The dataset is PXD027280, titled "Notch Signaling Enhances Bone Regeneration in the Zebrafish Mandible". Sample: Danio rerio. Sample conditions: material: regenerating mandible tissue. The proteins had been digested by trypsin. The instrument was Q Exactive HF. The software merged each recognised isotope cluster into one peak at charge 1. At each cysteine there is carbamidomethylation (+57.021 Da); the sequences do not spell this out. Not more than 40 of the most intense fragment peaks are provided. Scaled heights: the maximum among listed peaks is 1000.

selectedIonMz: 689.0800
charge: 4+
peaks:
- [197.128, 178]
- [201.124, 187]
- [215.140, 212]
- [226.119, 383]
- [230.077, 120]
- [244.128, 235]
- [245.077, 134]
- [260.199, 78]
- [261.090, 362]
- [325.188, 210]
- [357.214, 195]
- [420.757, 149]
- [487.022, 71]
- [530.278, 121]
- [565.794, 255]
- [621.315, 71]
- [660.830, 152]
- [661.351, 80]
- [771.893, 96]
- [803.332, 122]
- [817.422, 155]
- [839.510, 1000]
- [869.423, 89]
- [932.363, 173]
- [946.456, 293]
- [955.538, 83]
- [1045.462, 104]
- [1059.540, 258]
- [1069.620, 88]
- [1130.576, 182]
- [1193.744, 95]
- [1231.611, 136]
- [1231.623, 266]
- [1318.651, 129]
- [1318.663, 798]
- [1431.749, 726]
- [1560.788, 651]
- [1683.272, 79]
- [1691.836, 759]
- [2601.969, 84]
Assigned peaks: y2+ +IK (260.20); y6+ (817.42); y7+ +E (946.46); y8+ +L (1059.54); y8++ (530.28); y9+ +A (1130.58); y9++ (565.79); y10+ +T (1231.62); y11+ +S (1318.66); y12+ +L (1431.75); y13+ +E (1560.79); y14+ +M (1691.84); y13-H2O++ (771.89); b8-NH3+ (803.33); b9-NH3+ (932.36); b10-NH3+ (1045.46); a3+ (244.13); LS internal (201.12); DN internal (230.08); DE internal (245.08); ME internal (261.09)
Interpretation: GVDNTFADELMELSTALEHQEYIK, probability 90%
Elemental formula: C120H185N29O43S
Precursor error: +0.3 ppm
Bond coverage: 10 of 23
Protein: Complement component 1 Q subcomponent-binding protein, mitochondrial (c1qbp, F1R3F7)
Residues: 235-258
Observed mass: 2752.291 Da